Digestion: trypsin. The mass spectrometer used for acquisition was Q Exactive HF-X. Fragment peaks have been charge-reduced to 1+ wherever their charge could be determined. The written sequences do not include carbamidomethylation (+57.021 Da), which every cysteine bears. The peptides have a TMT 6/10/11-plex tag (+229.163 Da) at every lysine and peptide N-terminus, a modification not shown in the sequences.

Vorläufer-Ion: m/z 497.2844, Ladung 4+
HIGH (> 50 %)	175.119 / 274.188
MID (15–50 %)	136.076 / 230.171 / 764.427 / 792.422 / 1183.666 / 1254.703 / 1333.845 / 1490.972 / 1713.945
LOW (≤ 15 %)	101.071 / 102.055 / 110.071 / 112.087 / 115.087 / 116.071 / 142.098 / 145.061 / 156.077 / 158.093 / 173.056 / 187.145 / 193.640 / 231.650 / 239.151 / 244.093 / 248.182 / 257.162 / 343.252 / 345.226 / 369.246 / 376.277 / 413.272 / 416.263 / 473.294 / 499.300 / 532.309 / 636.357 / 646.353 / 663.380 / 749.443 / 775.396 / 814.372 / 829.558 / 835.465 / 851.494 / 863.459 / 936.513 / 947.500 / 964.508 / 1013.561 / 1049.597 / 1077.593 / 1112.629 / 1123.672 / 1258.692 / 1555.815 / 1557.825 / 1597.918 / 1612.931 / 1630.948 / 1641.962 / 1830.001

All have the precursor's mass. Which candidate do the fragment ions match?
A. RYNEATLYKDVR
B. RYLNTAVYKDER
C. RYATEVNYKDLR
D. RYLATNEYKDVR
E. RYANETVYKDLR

A, peptide RYNEATLYKDVR.

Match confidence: firm, 99%
Fragment ions:
mz,ion
175.119,y1
274.188,y2
1123.672,y7
193.640,b1(2+)
663.380,b3
792.422,b4
863.459,b5
964.508,b6
1077.593,b7
1597.918,b9
158.093,y1-17
257.162,y2-17
532.309,b2-17
646.353,b3-17
775.396,b4-17
764.427,a4
835.465,a5
936.513,a6
1049.597,a7
636.357,internal YKD
749.443,internal LYKD
102.055,E immonium
112.087,R-17 immonium
136.076,Y immonium
230.171,intact tag